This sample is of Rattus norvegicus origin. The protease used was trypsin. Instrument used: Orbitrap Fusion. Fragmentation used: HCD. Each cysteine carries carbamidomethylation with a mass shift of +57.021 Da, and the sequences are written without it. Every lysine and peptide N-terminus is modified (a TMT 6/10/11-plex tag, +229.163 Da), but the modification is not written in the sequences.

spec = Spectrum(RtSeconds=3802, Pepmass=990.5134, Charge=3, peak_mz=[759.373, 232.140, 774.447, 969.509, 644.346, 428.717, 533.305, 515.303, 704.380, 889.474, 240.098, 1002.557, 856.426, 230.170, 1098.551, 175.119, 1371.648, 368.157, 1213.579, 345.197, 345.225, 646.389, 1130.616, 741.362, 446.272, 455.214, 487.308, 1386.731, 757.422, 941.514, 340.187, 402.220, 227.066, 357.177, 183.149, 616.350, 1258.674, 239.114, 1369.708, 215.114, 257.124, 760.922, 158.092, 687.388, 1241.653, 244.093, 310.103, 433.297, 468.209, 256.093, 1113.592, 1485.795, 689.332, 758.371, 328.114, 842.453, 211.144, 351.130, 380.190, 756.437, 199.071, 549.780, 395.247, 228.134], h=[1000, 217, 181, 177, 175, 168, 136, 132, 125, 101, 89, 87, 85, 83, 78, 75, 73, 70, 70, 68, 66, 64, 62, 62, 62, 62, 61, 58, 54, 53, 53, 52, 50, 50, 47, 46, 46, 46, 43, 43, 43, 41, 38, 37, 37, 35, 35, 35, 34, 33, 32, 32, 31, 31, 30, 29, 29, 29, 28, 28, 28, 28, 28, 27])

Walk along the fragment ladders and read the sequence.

The precursor ion at m/z 990.5134 carries charge 3+, so its neutral mass is 2968.518 Da.

Take water plus a proton (19.018) as the start and read the y series from the C-terminus:
y1 175.119: +156.101 = R
y2 232.140: +57.021 = G
y3 345.225: +113.085 = L/I
y4 446.272: +101.047 = T
y5 533.305: +87.033 = S
y6 646.389: +113.084 = L/I
y7 774.447: +128.058 = Q
y8 889.474: +115.027 = D
y9 1002.557: +113.083 = L/I
y10 1130.616: +128.059 = Q
y11 1258.674: +128.058 = Q
y12 1386.731: +128.057 = Q
y13 1485.795: +99.064 = V
From the last y ion to the whole peptide (MH+): 1483.73 = an unresolved gap

b series | from N-terminus | start H+ (1.007):
b1 345.197: +344.190 = D with the terminal +229.16
b2 402.220: +57.023 = G
b3 515.303: +113.083 = L/I
b4 644.346: +129.043 = E
b5 759.373: +115.027 = D
b6 856.426: +97.053 = P
b7 969.509: +113.083 = L/I
b8 1098.551: +129.042 = E
b9 1213.579: +115.028 = D
b11 1371.648: +158.069 = possibly A + S, or G + T (order not shown)

b 1371.648 plus y 1485.795 differs from the neutral mass plus two protons by 113.09 = L/I

So far the sequence reads DGLEDPLED{158.069}LVQQQLDQLSTLGR, with masses in place of the unread parts. Mass does not tell L from I, so L stands for either.

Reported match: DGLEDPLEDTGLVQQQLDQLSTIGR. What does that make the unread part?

158.069 = TG (calculated 158.069)
The peptide's calculated mass is 2968.519 Da.

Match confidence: 99%
Peak identities:
b5	759.373
y2	232.140
y7	774.447
b7	969.509
b4	644.346
y5	533.305
b3	515.303
y8	889.474
y9	1002.557
b6	856.426
whole tag	230.170
b8	1098.551
y1	175.119
b11	1371.648
b9	1213.579
b1	345.197
y3	345.225
y6	646.389
y10	1130.616
b5-H2O	741.362
y4	446.272
LEDP internal	455.214
a3	487.308
y12	1386.731
y7-NH3	757.422
a7	941.514
PLE internal	340.187
b2	402.220
QLD internal	357.177
PL-CO internal	183.149
a4	616.350
y11	1258.674
y12-NH3	1369.708
y2-NH3	215.114
QQ internal	257.124
y1-NH3	158.092
y11-NH3	1241.653
DQ internal	244.093
y10-NH3	1113.592
y13	1485.795
PL internal	211.144
y7-H2O	756.437
VQ internal	228.134